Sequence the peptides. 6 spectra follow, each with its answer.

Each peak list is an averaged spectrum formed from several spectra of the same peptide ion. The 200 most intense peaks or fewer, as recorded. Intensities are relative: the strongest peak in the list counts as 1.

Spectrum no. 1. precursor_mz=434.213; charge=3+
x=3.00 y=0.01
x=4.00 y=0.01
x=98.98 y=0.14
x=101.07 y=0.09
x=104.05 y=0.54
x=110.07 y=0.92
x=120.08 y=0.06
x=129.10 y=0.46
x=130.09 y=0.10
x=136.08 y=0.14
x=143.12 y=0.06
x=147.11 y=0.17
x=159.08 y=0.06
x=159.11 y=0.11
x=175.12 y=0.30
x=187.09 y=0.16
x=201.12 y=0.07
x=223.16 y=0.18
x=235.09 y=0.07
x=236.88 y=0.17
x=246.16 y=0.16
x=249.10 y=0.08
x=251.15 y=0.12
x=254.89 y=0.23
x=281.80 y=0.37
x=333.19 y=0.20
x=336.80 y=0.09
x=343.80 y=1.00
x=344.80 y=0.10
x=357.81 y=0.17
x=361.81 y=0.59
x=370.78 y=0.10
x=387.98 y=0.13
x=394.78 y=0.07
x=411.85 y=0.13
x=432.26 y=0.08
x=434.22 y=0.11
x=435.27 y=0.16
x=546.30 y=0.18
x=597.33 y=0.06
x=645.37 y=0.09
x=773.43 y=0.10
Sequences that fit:
1) MMQHQVNVSAR (confidence 99%)
Modifications: none
Residues the ladder does not order: M1-H4
Peak annotations: {"110.07": "Imm-H", "104.05": "Imm-M", "175.12": "y1+", "333.19": "y3+", "546.30": "y5+", "246.16": "y2+", "434.22": "p+++", "773.43": "y7+", "101.07": "Imm-Q", "645.37": "y6+", "432.26": "y4+", "235.09": "a2+"}

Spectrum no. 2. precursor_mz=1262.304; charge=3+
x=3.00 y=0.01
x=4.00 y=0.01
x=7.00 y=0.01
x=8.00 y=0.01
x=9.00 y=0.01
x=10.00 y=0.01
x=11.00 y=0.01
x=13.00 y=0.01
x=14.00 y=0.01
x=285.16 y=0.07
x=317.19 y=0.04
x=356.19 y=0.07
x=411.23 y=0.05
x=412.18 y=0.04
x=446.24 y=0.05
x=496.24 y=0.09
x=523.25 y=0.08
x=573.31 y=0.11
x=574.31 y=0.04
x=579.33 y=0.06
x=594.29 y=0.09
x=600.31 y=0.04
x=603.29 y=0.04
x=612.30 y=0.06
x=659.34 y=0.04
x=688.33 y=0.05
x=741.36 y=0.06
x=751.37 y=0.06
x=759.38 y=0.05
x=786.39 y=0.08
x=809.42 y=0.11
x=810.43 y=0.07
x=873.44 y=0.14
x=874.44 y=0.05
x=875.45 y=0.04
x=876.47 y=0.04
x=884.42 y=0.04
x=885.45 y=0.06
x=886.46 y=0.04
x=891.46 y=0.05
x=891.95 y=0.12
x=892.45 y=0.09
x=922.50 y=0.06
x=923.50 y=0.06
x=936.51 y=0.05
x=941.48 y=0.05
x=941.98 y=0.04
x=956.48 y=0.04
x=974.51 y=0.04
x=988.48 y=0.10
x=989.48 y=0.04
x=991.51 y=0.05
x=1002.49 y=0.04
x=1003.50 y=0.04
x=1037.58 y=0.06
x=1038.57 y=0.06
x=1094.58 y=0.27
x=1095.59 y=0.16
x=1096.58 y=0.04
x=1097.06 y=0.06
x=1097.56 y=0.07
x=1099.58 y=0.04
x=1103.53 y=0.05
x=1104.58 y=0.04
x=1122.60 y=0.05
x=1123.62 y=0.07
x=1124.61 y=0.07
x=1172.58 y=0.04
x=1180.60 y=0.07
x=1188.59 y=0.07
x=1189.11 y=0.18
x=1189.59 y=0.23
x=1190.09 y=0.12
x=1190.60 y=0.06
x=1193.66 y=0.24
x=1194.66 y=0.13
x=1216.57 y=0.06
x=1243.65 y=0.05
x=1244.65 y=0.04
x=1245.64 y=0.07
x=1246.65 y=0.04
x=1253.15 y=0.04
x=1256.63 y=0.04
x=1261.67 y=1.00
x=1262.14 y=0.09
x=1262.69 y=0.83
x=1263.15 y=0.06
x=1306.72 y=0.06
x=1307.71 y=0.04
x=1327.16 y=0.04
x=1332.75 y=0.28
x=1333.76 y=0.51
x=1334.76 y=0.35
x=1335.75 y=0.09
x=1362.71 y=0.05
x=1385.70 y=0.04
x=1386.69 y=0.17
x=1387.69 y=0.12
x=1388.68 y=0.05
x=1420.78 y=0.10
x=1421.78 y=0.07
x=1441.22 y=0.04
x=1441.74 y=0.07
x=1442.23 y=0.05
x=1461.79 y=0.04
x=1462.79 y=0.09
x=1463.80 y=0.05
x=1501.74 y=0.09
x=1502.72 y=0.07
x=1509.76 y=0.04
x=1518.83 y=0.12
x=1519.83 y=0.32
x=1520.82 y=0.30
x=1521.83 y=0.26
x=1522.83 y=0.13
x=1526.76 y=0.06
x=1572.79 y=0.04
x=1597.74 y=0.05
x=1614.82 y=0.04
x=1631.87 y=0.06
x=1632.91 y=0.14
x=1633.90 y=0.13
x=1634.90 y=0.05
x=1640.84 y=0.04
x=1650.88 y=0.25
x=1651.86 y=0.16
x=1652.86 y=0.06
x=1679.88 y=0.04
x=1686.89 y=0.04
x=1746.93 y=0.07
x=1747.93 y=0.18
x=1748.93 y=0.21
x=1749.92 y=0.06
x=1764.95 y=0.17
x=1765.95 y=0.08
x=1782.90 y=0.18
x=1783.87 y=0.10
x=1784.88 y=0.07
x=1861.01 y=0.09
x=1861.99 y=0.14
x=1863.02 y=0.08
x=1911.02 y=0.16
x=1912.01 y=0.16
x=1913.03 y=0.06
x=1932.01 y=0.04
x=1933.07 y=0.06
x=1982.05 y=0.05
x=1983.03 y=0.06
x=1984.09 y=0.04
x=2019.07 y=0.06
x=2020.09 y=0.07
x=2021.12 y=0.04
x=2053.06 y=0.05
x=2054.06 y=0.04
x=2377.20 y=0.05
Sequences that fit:
1) M(+15.99)HLAAESHVDRSIDGPAAFIETNIVGTYTLLEAAR (confidence 90%)
Modifications: oxidation on M1
Residues the ladder does not order: M1-P16, F19-I20, E21-T22, Y28-L31, A33-R35
Peak annotations: {"1094.58": "y10+", "1650.88": "y15+", "1193.66": "y11+", "1095.59": "y10+ isotope", "1911.02": "y17+", "1912.01": "y17+ isotope", "1651.86": "y15+ isotope", "1632.91": "y15-H2O+", "1194.66": "y11+ isotope", "1633.90": "y15-H2O+ isotope", "1420.78": "y13+", "1421.78": "y13+ isotope", "1746.93": "y16-NH3+", "1037.58": "y9+", "1306.72": "y12+", "1983.03": "y18+ isotope", "1652.86": "y15+ 2nd isotope", "1038.57": "y9+ isotope", "1913.03": "y17+ 2nd isotope", "2053.06": "y19+", "1634.90": "y15-H2O+ 2nd isotope", "1982.05": "y18+", "991.51": "y18++", "1388.68": "y26-NH3++", "936.51": "y8+", "446.24": "y4+", "1002.49": "b19-H2O++", "2054.06": "y19+ isotope", "1096.58": "y10+ 2nd isotope", "1307.71": "y12+ isotope", "1614.82": "y30-NH3++", "317.19": "y3+", "1253.15": "y24-NH3++", "1256.63": "p-NH3+++"}

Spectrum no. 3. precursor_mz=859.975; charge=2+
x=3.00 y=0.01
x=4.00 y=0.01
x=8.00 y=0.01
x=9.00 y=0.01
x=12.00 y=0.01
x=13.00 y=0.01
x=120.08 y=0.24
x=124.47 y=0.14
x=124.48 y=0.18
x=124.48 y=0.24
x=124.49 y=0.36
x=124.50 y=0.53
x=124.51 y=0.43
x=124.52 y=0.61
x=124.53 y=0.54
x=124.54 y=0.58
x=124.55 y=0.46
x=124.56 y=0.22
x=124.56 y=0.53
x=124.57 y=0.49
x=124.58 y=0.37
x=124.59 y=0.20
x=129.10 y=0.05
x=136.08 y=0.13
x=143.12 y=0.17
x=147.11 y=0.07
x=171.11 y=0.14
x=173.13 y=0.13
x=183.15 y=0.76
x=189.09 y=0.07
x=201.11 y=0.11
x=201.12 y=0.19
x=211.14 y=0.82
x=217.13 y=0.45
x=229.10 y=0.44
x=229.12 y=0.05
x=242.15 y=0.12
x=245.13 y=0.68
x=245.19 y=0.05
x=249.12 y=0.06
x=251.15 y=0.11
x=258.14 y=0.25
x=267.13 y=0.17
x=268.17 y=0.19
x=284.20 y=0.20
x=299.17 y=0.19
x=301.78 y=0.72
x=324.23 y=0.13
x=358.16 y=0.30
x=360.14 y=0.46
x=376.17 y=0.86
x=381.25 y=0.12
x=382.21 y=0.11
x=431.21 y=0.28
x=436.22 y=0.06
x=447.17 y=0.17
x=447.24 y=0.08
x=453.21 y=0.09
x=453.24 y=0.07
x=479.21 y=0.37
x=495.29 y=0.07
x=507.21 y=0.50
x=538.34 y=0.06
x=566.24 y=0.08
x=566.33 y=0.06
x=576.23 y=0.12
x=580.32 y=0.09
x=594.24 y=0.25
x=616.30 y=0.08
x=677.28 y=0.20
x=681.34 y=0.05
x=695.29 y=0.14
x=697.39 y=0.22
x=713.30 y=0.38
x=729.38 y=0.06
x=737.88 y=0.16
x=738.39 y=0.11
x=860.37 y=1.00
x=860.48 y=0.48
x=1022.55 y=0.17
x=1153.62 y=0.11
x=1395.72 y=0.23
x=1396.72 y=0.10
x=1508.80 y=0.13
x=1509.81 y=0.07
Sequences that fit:
1) LPLGNATQVQHLSDLL (confidence 99%)
Modifications: none
Residues the ladder does not order: L1-P2, T7-Q10, S13-D14
Peak annotations: {"211.14": "b2+", "183.15": "a2+", "1395.72": "y13+", "697.39": "y6+", "1022.55": "b10+", "737.88": "b14++", "324.23": "b3+", "1508.80": "y14+", "381.25": "b4+", "1153.62": "y10+", "738.39": "b14++ isotope", "1396.72": "y13+ isotope", "580.32": "b11++", "447.24": "y4+", "495.29": "b5+", "1509.81": "y14+ isotope", "566.33": "b6+", "538.34": "a6+", "245.19": "y2+"}

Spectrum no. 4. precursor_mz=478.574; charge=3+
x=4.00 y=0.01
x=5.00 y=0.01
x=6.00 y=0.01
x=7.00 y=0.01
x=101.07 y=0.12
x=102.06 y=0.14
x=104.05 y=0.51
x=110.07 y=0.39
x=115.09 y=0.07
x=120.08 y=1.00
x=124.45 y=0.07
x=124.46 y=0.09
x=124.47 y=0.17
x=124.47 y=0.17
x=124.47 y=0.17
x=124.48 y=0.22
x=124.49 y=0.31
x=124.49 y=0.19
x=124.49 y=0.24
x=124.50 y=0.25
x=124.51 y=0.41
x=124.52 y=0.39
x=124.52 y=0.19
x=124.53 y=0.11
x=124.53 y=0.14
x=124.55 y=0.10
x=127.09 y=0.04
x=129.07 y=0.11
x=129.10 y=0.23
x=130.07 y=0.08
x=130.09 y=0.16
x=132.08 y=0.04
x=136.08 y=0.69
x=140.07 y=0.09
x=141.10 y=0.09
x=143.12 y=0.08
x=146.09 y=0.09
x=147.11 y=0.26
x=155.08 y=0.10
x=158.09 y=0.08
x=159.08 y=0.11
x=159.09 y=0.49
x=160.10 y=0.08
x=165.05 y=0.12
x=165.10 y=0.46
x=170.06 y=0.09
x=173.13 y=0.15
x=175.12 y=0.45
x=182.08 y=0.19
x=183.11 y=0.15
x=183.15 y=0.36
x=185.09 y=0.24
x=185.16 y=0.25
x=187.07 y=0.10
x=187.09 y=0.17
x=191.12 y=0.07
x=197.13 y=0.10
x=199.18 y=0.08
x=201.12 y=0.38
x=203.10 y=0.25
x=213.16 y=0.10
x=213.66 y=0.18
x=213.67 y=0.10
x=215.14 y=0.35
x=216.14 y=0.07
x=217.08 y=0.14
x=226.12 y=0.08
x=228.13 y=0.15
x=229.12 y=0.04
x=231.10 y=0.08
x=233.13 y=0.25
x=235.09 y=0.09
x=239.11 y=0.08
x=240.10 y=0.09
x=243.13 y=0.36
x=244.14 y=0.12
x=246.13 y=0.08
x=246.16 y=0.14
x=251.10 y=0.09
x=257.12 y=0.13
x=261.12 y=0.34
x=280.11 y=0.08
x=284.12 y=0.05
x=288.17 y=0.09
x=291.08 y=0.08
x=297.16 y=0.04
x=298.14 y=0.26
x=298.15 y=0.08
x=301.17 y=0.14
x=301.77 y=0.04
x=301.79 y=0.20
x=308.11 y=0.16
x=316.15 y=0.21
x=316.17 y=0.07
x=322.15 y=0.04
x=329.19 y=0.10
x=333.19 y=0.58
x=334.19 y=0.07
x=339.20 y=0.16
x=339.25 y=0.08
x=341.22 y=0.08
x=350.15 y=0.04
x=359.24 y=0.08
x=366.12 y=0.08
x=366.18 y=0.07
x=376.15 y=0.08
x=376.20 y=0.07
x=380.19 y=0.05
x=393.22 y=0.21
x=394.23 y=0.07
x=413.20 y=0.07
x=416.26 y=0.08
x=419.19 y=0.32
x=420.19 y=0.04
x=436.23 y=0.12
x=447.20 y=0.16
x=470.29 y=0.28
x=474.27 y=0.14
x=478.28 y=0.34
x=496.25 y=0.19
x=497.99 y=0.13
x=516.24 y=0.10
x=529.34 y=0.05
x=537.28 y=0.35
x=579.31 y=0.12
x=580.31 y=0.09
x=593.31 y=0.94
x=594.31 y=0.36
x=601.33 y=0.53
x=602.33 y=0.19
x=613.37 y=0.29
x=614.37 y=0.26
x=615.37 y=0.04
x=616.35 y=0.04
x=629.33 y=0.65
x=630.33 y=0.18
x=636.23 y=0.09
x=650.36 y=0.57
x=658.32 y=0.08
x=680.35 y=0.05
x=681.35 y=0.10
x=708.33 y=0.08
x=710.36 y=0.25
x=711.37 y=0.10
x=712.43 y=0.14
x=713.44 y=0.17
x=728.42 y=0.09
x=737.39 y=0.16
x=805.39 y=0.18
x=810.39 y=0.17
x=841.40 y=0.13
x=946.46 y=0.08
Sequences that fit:
1) MMRPIPDPYWK (confidence 99%)
Modifications: none
Residues the ladder does not order: M1-R3
Peak annotations: {"593.31": "y4+", "136.08": "Imm-Y", "629.33": "b5+", "333.19": "y2+", "601.33": "a5+", "104.05": "Imm-M", "159.09": "Imm-W", "594.31": "y4+ isotope", "419.19": "b3+", "147.11": "y1+", "129.10": "y1-H2O+", "602.33": "a5+ isotope", "496.25": "y3+", "805.39": "y6+", "630.33": "b5+ isotope", "130.09": "y1-NH3+", "447.20": "internal-PYW", "841.40": "b7+", "516.24": "b4+", "235.09": "a2+", "160.10": "Imm-W isotope", "376.15": "internal-DPY", "708.33": "y5+", "334.19": "y2+ isotope", "316.17": "y2-NH3+", "420.19": "b3+ isotope", "297.16": "y4++"}

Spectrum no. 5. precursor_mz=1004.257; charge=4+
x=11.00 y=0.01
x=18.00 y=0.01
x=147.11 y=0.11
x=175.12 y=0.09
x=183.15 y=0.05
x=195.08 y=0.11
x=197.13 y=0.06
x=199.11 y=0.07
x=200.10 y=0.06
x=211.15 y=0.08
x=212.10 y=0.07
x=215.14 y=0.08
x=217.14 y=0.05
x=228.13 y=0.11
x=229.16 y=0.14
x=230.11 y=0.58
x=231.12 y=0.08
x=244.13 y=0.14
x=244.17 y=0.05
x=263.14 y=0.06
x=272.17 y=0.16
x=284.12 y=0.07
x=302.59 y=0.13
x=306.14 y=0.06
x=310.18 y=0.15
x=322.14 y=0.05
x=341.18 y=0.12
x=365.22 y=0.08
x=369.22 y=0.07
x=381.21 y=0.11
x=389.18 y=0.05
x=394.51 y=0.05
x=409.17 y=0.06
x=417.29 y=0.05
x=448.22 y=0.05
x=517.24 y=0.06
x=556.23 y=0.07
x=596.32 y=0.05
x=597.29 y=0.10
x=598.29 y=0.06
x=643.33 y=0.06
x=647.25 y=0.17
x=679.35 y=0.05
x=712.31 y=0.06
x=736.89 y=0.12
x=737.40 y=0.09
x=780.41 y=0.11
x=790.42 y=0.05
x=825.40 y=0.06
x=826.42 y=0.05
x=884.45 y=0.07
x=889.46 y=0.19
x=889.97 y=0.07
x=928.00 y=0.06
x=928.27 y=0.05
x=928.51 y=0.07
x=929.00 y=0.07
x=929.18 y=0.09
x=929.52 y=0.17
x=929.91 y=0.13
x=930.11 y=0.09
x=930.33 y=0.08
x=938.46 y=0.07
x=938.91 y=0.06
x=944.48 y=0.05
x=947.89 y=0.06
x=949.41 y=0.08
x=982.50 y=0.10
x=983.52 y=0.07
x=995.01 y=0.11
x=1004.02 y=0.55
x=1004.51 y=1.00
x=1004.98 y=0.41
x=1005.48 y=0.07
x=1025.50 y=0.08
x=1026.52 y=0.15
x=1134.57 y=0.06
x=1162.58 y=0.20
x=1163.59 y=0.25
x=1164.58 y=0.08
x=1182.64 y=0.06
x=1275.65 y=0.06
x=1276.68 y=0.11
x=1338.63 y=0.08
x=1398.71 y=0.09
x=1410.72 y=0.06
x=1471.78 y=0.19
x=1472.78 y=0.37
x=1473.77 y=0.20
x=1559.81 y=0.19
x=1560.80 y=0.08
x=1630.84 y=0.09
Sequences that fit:
1) M(+15.99)FIVLNAPVRGRYC(+57.02)APM(+15.99)TQFASPVLHSLLDTDAYK (confidence 90%)
Modifications: oxidation on M1, carbamidomethylation on C14 and oxidation on M17
Residues the ladder does not order: M1-S22, P23-V24, S27-L28, T31-D32
Peak annotations: {"1163.59": "y10+ isotope", "1162.58": "y10+", "1471.78": "y13+", "310.18": "y2+", "381.21": "y3+", "147.11": "y1+", "995.01": "y18-NH3++", "597.29": "y5+", "1164.58": "y10+ 2nd isotope", "231.12": "b2-CH4SO+", "1025.50": "y9+", "825.40": "y7+", "1275.65": "y11+", "598.29": "y5+ isotope", "712.31": "y6+", "944.48": "y17-NH3++", "826.42": "y7+ isotope", "679.35": "y12-NH3++"}

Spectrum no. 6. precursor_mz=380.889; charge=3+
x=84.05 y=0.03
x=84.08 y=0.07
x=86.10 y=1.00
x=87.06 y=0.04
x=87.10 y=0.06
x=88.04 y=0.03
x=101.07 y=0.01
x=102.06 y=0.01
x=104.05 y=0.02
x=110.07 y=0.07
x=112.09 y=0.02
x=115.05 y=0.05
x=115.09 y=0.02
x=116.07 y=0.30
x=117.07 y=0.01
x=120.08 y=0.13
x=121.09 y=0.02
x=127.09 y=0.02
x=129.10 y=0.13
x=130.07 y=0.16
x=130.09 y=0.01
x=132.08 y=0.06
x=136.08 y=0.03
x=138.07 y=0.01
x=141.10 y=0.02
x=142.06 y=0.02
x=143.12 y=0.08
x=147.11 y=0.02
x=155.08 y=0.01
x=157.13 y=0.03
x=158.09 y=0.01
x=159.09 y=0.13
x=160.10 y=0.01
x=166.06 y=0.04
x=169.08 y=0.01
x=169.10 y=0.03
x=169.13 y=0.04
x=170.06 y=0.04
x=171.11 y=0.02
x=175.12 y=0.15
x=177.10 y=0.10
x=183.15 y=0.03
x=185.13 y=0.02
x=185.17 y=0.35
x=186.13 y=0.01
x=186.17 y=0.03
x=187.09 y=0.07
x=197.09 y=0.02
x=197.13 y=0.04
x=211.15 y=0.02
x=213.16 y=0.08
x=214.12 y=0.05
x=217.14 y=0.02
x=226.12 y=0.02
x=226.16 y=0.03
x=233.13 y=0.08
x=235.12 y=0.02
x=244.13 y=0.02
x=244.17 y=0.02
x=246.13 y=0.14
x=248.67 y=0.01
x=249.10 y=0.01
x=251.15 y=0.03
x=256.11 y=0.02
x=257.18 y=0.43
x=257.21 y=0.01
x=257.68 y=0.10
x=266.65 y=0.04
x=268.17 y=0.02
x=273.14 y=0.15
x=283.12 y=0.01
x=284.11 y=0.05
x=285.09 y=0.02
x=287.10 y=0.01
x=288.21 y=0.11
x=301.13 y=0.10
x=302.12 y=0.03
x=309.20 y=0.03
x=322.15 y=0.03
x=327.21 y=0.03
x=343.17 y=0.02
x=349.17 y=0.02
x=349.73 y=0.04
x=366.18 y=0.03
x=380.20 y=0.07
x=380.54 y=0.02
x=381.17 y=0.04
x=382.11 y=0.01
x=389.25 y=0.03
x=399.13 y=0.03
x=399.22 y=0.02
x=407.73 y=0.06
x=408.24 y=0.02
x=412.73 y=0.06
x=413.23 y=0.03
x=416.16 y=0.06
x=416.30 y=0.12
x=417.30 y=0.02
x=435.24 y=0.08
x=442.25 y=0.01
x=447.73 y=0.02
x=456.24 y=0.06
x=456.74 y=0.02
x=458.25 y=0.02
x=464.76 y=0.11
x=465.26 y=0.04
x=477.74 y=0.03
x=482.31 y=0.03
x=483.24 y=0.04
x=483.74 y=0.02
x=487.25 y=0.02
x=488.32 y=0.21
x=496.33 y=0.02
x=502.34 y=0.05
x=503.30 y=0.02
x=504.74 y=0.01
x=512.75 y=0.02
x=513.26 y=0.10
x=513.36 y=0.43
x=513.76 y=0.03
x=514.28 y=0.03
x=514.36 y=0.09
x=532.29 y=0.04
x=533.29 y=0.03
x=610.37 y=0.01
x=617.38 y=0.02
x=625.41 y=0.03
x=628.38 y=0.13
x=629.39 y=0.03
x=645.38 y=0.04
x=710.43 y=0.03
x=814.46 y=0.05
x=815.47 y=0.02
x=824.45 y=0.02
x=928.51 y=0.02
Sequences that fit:
1) LVNWDPKLR (confidence 99%)
Modifications: none
Residues the ladder does not order: L1-V2
Peak annotations: {"86.10": "Imm-L/I", "513.36": "y4+", "257.18": "y4++", "185.17": "a2+", "273.14": "internal-NW-CO", "175.12": "y1+", "628.38": "y5+", "159.09": "Imm-W", "416.30": "y3+", "464.76": "y7++", "288.21": "y2+", "301.13": "internal-NW", "257.68": "y4++ isotope", "514.36": "y4+ isotope", "213.16": "b2+", "84.08": "Imm-K-NH3", "416.16": "internal-NWD", "407.73": "y6++", "456.24": "y7-NH3++", "87.10": "Imm-L/I isotope", "814.46": "y6+", "214.12": "internal-VN", "465.26": "y7++ isotope", "87.06": "Imm-N", "88.04": "Imm-D", "629.39": "y5+ isotope", "309.20": "b3-H2O+", "186.17": "a2+ isotope", "226.16": "internal-PK", "302.12": "internal-WD", "327.21": "b3+", "456.74": "y7-NH3++ isotope", "417.30": "y3+ isotope", "408.24": "y6++ isotope", "399.22": "y6-NH3++", "815.47": "y6+ isotope", "496.33": "y4-NH3+", "112.09": "Imm-R-NH3", "928.51": "y7+", "186.13": "internal-VN-CO", "158.09": "y1-NH3+", "160.10": "Imm-W isotope", "610.37": "y5-H2O+", "248.67": "y4-NH3++"}

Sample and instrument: Sample: Escherichia coli. Peptide fragmentation: HCD.